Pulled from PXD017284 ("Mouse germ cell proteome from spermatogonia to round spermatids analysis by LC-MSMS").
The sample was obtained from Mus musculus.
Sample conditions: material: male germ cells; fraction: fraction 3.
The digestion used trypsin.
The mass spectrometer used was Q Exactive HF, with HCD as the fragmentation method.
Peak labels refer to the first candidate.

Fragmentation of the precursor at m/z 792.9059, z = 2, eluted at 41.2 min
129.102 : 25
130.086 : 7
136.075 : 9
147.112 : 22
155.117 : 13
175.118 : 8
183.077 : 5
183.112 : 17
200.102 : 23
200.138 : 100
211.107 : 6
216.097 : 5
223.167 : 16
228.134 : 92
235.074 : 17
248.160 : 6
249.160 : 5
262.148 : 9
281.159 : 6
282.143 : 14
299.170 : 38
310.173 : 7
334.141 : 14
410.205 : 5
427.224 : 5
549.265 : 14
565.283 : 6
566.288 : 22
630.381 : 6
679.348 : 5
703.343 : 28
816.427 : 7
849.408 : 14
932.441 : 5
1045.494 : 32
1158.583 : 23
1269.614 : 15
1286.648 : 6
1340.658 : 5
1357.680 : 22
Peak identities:
- 147.112: y1
- 310.173: y2
- 566.288: y4
- 703.343: y5
- 816.427: y6
- 1045.494: y8
- 1158.583: y9
- 1286.648: y10
- 1357.680: y11
- 679.348: y11++
- 228.134: b2
- 299.170: b3
- 427.224: b4
- 129.102: y1-H2O
- 130.086: y1-NH3
- 549.265: y4-NH3
- 1269.614: y10-NH3
- 1340.658: y11-NH3
- 211.107: b2-NH3
- 281.159: b3-H2O
- 282.143: b3-NH3
- 410.205: b4-NH3
- 565.283: b10-H2O++
- 200.138: a2
- 200.102: int AQ
- 136.075: imm Y
Top hit: NLAQLNDIHQQYK (secure)
Mods: none
Formula: C69H109N21O22
Precursor error: -5.3 ppm
Protein match: Coiled-coil domain-containing protein 134 (Ccdc134, Q8C7V8)
Taxon: Mus musculus
Precursor neutral mass: 1583.797 Da